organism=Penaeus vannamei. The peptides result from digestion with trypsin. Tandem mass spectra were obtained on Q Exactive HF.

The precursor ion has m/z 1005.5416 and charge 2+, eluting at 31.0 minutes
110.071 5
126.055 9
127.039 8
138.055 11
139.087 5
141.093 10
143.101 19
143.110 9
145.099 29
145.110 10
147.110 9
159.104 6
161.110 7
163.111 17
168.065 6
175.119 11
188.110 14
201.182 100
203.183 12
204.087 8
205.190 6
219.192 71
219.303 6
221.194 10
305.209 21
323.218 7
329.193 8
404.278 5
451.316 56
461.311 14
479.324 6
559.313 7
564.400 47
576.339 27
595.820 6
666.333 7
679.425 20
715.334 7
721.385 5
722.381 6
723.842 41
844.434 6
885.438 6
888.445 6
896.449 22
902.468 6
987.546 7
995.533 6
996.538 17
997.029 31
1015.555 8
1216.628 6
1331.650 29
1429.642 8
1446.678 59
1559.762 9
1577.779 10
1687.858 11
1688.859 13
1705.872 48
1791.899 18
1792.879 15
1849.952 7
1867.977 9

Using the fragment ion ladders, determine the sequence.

The 2+ precursor at m/z 1005.5416 corresponds to a neutral mass of 2009.069 Da.

y ions in order from the C-terminus, measured from water plus a proton (19.018):
y1 451.316: +432.298 = K(+304.21)
y2 564.400: +113.084 = L/I
y3 679.425: +115.025 = D
y(n) 995.533: +316.108 = a gap of unknown composition
From the last y ion to the whole peptide (MH+): 1014.54 = a gap of unknown composition

We read the b series from the N-terminus, starting from a proton (1.007):
b1 461.311: +460.304 = R with the terminal +304.21
b2 576.339: +115.028 = D
b4 902.468: +326.129 = a gap consistent with Y + Y
b5 1015.555: +113.087 = L/I
b7 1216.628: +201.073 = perhaps N + S (order unknown)
b8 1331.650: +115.022 = D
b9 1446.678: +115.028 = D
b10 1559.762: +113.084 = L/I
How far from the last b ion to MH+ minus water? 432.30 = K(+304.21)

Reading, N- to C-terminus: (+304.21)-RD[326.129 Da]L[201.073 Da]DDLK(+304.21) (unresolved stretches are given as masses). L stands for leucine or isoleucine, which have the same mass.

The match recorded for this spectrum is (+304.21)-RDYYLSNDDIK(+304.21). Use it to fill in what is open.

326.129 = YY (calculated 326.127)
201.073 = SN (calculated 201.075)
Calculated mass 2009.068 Da; observed 2009.069 Da.

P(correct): 0.99
Peak labels: 1446.678 [b(9)], 451.316 [y(1)], 564.400 [y(2)], 723.842 [b(9)^2], 997.029 [precursor-17^2], 1331.650 [b(8)], 576.339 [b(2)], 679.425 [y(3)], 996.538 [precursor-18^2], 461.311 [b(1)], 1559.762 [b(10)], 1015.555 [b(5)], 1429.642 [b(9)-17], 559.313 [b(2)-17], 666.333 [b(8)^2], 715.334 [b(9)-17^2], 722.381 [b(3)-17], 995.533 [y(6)], 902.468 [b(4)], 1216.628 [b(7)], 885.438 [b(4)-17], 721.385 [b(3)-18]